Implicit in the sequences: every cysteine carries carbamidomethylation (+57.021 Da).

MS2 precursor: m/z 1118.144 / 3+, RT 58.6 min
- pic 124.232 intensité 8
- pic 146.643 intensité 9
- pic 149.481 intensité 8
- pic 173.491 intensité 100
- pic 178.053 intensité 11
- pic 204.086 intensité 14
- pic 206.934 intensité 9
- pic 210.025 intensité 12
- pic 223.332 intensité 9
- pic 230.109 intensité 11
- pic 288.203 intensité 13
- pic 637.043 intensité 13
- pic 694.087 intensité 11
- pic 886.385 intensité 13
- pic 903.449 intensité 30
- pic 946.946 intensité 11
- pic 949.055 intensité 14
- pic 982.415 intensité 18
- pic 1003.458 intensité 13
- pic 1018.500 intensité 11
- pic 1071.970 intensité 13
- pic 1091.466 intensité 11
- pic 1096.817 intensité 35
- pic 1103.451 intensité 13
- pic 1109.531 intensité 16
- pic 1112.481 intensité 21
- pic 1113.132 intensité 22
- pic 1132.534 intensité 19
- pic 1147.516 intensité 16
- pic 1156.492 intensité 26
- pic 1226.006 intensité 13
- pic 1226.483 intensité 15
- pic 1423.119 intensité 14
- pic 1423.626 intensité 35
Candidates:
1. TAM(ox)STPHVAEPAENEHDEQDEN(deam)GAEASAELR | 0.60
2. none of these | 0.40
Assignments:
  288.203 y2+
  903.449 y9+
  1018.500 y10+
  1147.516 y11+
  886.385 y16++
  1156.492 y21++
  1423.119 y26++
  1103.451 b20++
  1096.817 precursor-CH4SO+++
  1112.481 precursor-NH3+++
  1423.626 y26++ isotope

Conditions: The sample was taken from Mus musculus. The proteins underwent trypsin digestion. Precursors were fragmented using HCD; instrument: Orbitrap Fusion Lumos.